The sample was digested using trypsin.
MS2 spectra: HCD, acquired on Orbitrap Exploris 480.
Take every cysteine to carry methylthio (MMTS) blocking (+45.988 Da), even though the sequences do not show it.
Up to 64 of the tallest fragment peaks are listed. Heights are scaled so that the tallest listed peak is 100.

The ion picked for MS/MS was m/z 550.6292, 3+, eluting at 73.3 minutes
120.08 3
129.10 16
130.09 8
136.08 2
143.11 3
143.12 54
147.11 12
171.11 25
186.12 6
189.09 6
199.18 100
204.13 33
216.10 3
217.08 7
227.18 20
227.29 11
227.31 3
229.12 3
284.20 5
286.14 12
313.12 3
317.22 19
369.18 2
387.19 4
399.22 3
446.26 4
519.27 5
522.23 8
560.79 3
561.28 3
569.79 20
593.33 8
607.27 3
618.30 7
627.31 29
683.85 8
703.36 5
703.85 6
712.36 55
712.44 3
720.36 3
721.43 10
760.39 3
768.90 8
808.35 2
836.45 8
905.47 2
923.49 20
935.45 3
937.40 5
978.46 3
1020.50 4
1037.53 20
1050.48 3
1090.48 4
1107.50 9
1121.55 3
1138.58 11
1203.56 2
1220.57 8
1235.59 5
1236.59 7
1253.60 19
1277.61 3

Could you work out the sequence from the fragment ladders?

The 3+ precursor ion, m/z 550.6292, has neutral mass 1648.866 Da.

y series, read from the C-terminus, beginning at water plus a proton (19.018):
y1 147.11: +128.09 = K
y2 204.13: +57.02 = G
y3 317.22: +113.09 = L/I
y4 446.26: +129.04 = E
y5 593.33: +147.07 = F
y6 721.43: +128.10 = K
y7 836.45: +115.02 = D
y8 923.49: +87.04 = S
y9 1037.53: +114.04 = N
y10 1138.58: +101.05 = T
y11 1253.60: +115.02 = D
Step from the final y ion to the whole peptide (MH+): 396.27 = unidentified residues

b series read N-terminus first; origin at a proton (1.007):
b2 227.18: +226.17 = a mass that would fit L/I + L/I
b3 284.20: +57.02 = G

The complement of y 1253.60 lies 113.08 from b 284.20: L/I

So far the sequence reads <gap 226.17>GLDTNSDKFELGK, with masses in place of the unread parts. Mass does not tell L from I, so L stands for either.

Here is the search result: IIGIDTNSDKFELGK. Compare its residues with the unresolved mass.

The gap of 226.17 is II, calculated 226.168.
Peptide mass: 1648.867 Da (calculated).

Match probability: 99%
Fragment matches: 120.08 is imm F; 129.10 is y1-H2O; 130.09 is y1-NH3; 143.12 is IG-CO internal; 147.11 is y1; 171.11 is IG internal; 186.12 is y2-H2O; 189.09 is DT-CO internal; 199.18 is a2; 204.13 is y2; 216.10 is TN internal; 217.08 is DT internal; 227.18 is b2; 229.12 is ID internal; 284.20 is b3; 286.14 is GID internal; 317.22 is y3; 387.19 is GIDT internal; 399.22 is IGID internal; 446.26 is y4; 519.27 is y9++; 560.79 is y10-H2O++; 561.28 is y10-NH3++; 569.79 is y10++; 593.33 is y5; 618.30 is y11-H2O++; 627.31 is y11++; 683.85 is y12++; 703.36 is y13-H2O++; 703.85 is y13-NH3++; 712.36 is y13++; 721.43 is y6; 760.39 is y14-NH3++; 768.90 is y14++; 836.45 is y7; 905.47 is y8-H2O; 923.49 is y8; 1020.50 is y9-NH3; 1037.53 is y9; 1121.55 is y10-NH3; 1138.58 is y10; 1235.59 is y11-H2O; 1236.59 is y11-NH3; 1253.60 is y11